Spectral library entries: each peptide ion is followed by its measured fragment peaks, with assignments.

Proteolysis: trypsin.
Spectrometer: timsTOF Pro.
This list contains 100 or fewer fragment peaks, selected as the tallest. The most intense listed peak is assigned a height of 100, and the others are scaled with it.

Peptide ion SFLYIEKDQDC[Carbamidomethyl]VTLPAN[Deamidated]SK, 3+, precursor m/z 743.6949
m/z 207.116 intensiteit 29 "a2"
m/z 208.147 intensiteit 5
m/z 234.147 intensiteit 8 "y2"
m/z 235.115 intensiteit 24
m/z 240.103 intensiteit 6
m/z 258.145 intensiteit 9
m/z 277.159 intensiteit 5
m/z 294.110 intensiteit 5
m/z 299.166 intensiteit 5
m/z 303.167 intensiteit 5
m/z 315.672 intensiteit 6 "y6 2+"
m/z 331.161 intensiteit 6 "y3-H2O"
m/z 348.192 intensiteit 19 "b3"
m/z 349.174 intensiteit 8 "y3"
m/z 350.183 intensiteit 5
m/z 365.190 intensiteit 8
m/z 366.180 intensiteit 5
m/z 371.155 intensiteit 10 "internal PAN[Deamidated]S"
m/z 389.126 intensiteit 6
m/z 390.245 intensiteit 6
m/z 395.157 intensiteit 8
m/z 405.119 intensiteit 5
m/z 416.226 intensiteit 5
m/z 420.206 intensiteit 5 "y4"
m/z 423.131 intensiteit 6
m/z 425.237 intensiteit 5
m/z 435.198 intensiteit 5
m/z 448.225 intensiteit 6
m/z 449.204 intensiteit 5
m/z 482.204 intensiteit 5
m/z 487.746 intensiteit 8
m/z 499.244 intensiteit 5 "y5-H2O"
m/z 511.220 intensiteit 7
m/z 511.257 intensiteit 20 "b4"
m/z 516.273 intensiteit 6
m/z 517.263 intensiteit 100 "y5"
m/z 518.254 intensiteit 9
m/z 562.762 intensiteit 5
m/z 569.270 intensiteit 5
m/z 570.271 intensiteit 5
m/z 585.791 intensiteit 5
m/z 592.315 intensiteit 6
m/z 597.357 intensiteit 5
m/z 603.242 intensiteit 5
m/z 616.250 intensiteit 12
m/z 624.351 intensiteit 6 "b5"
m/z 626.779 intensiteit 5
m/z 629.299 intensiteit 9
m/z 630.346 intensiteit 12 "y6"
m/z 638.656 intensiteit 5
m/z 640.262 intensiteit 4
m/z 654.798 intensiteit 5
m/z 658.639 intensiteit 7
m/z 665.998 intensiteit 7
m/z 684.788 intensiteit 6
m/z 686.826 intensiteit 4
m/z 692.333 intensiteit 5
m/z 696.685 intensiteit 5
m/z 700.359 intensiteit 9
m/z 701.318 intensiteit 5
m/z 701.681 intensiteit 5
m/z 703.693 intensiteit 6
m/z 713.388 intensiteit 9 "y7-H2O"
m/z 725.888 intensiteit 5
m/z 729.342 intensiteit 7
m/z 731.387 intensiteit 41 "y7"
m/z 731.422 intensiteit 5
m/z 739.891 intensiteit 6
m/z 763.392 intensiteit 8
m/z 767.319 intensiteit 5
m/z 768.718 intensiteit 5
m/z 774.915 intensiteit 11
m/z 776.852 intensiteit 6
m/z 794.359 intensiteit 7 "y14-H2O 2+"
m/z 794.887 intensiteit 6
m/z 803.379 intensiteit 4 "y14 2+"
m/z 804.387 intensiteit 5
m/z 829.400 intensiteit 12
m/z 851.914 intensiteit 5
m/z 860.411 intensiteit 13
m/z 860.433 intensiteit 8
m/z 866.473 intensiteit 7
m/z 868.332 intensiteit 4
m/z 887.459 intensiteit 6
m/z 887.485 intensiteit 8
m/z 887.946 intensiteit 6
m/z 925.421 intensiteit 5
m/z 971.517 intensiteit 6
m/z 987.497 intensiteit 6
m/z 990.487 intensiteit 5 "y9"
m/z 998.491 intensiteit 14 "b17 2+"
m/z 1057.007 intensiteit 6
m/z 1063.490 intensiteit 5
m/z 1090.491 intensiteit 5
m/z 1092.478 intensiteit 5
m/z 1322.891 intensiteit 6
m/z 1477.682 intensiteit 23
m/z 1485.645 intensiteit 5
m/z 1881.886 intensiteit 67 "y16"
m/z 2231.086 intensiteit 53
Confidence: 98%